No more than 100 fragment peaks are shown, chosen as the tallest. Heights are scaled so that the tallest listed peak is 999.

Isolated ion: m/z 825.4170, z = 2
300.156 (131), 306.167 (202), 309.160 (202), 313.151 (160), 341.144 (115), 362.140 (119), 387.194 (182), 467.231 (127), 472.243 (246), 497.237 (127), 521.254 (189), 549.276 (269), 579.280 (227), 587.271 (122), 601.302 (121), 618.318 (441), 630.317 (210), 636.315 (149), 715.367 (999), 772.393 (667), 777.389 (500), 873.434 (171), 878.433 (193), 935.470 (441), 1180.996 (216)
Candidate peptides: {"DALSKDFTGPPNTSSL": "99%"}
Modified residues: none
Monoisotopic mass: 1648.7944 Da
Mass error: +15.2 ppm
Share of listed intensity explained: 76%
Bonds covered: 9 of 15
Protein: Calpastatin (Cadr_000004424, A0A5N4EBZ4)
Protein's organism: Camelus dromedarius
Measured neutral mass: 1648.819 Da
Peaks accounted for: b3 300.156, y3 306.167, int. PPN 309.160, int. PNT 313.151, b4 387.194, int. PPNTS 497.237, y5 521.254, y6-NH3 601.302, y6 618.318, b6 630.317, y7 715.367, y8 772.393, b7 777.389, y9 873.434, b8 878.433, b9 935.470

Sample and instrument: The sample analysed here came from Camelus dromedarius. Recorded for this sample: run type: fraction series; material: supraoptic nucleus; setting: summer; extract: aqueous 2,5-dihydroxybenzoic acid extract, C18 HPLC fraction. The peptides were measured without protease digestion. Instrument used: impact HD.